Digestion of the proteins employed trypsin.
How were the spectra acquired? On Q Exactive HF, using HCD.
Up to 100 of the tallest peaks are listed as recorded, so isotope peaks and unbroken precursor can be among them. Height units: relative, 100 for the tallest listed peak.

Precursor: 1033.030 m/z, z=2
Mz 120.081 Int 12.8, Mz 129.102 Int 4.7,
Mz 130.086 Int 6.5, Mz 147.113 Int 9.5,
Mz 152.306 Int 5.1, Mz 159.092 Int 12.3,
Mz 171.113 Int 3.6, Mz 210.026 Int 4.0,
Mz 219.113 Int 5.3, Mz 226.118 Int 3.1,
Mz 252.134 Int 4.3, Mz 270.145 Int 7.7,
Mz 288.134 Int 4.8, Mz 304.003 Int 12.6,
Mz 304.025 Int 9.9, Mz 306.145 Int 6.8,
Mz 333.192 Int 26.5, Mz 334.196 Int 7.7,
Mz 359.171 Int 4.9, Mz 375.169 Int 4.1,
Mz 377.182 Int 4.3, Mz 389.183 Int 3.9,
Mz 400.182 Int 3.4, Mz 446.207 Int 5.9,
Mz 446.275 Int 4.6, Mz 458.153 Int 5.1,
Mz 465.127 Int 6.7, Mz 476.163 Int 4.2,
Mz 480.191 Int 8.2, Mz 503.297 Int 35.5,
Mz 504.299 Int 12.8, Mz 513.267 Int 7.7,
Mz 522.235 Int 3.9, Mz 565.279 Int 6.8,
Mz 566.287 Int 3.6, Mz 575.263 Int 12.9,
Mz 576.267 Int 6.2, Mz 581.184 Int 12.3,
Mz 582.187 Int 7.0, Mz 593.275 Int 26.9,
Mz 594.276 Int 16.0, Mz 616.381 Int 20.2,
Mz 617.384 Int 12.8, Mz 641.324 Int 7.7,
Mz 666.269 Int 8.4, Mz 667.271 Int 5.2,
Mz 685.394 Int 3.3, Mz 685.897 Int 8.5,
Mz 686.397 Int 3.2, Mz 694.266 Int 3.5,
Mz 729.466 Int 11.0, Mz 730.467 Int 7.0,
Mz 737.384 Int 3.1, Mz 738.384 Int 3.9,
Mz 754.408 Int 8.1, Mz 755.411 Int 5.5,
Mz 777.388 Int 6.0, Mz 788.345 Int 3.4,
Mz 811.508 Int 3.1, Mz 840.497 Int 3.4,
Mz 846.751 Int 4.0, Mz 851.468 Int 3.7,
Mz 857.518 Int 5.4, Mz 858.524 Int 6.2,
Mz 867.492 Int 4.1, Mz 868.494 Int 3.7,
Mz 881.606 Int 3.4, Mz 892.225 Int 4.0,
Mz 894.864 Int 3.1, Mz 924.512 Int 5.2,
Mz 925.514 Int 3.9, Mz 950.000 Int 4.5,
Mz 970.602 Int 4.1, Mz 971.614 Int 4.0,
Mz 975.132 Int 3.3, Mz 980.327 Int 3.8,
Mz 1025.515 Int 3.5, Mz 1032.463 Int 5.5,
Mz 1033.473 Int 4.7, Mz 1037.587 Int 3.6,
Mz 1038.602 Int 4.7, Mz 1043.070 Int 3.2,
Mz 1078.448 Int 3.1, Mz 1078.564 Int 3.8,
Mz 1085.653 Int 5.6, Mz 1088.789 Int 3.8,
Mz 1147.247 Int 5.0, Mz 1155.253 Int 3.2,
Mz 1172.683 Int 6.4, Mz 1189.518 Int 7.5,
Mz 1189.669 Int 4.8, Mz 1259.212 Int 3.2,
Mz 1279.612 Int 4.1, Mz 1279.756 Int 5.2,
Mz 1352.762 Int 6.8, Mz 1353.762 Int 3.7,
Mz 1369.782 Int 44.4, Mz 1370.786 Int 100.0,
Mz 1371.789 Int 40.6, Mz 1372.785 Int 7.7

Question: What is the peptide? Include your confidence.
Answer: LCSAFACPTSNLQIIGLWK
Reliability: secure, 99%

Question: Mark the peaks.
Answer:
120.081	immonium F
129.102	y1-H2O
130.086	y1-NH3
147.113	y1
159.092	immonium W
288.134	internal-SAF-H2O
306.145	internal-SAF
333.192	y2
334.196	y2 iso1
375.169	b4
377.182	internal-SAFA
400.182	internal-PTSN
446.275	y3
503.297	y4
504.299	y4 iso1
513.267	internal-PTSNL
522.235	b5
565.279	a6
566.287	a6 iso1
575.263	b6-H2O
576.267	b6-H2O iso1
593.275	b6
594.276	b6 iso1
616.381	y5
617.384	y5 iso1
641.324	internal-PTSNLQ
685.394	y12^2+
729.466	y6
730.467	y6 iso1
840.497	y7-NH3
857.518	y7
970.602	y8
971.614	y8 iso1
1352.762	y12-NH3
1353.762	y12-NH3 iso1
1369.782	y12